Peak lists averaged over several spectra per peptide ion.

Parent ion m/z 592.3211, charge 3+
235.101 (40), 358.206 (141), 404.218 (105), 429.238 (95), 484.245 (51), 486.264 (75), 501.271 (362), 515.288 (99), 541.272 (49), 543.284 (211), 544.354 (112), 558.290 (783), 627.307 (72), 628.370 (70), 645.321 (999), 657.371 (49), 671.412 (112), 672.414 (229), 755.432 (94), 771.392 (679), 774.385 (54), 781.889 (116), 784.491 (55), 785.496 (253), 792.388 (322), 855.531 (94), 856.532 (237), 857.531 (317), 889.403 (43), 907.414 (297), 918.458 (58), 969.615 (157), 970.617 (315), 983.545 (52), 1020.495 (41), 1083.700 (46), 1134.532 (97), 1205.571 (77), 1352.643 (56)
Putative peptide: VIPIFAGGLDFSGPTQR (secure, 99%)
PTMs: none
Formula: C82H127N21O23
Theoretical neutral mass: 1773.9414 Da
Explained intensity: 59%
Bond coverage: 11 of 16
Residues the ladder does not order: V1-I2, P3-I4, T15-R17
Matched peaks: 404.218 (y3) | 501.271 (y4) | 558.290 (y5) | 645.321 (y6) | 792.388 (y7) | 907.414 (y8) | 1020.495 (y9) | 1134.532 (y11) | 1205.571 (y12) | 1352.643 (y13) | 781.889 (y15²⁺) | 755.432 (b8) | 983.545 (b10) | 484.245 (y4-NH3) | 627.307 (y6-H2O) | 774.385 (y7-H2O) | 889.403 (y8-H2O) | 235.101 (FS internal) | 358.206 (PIF internal) | 429.238 (PIFA internal) | 486.264 (PIFAG internal) | 543.284 (PIFAGG internal)

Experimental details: The sample under study is from Zea mays. These are CID spectra.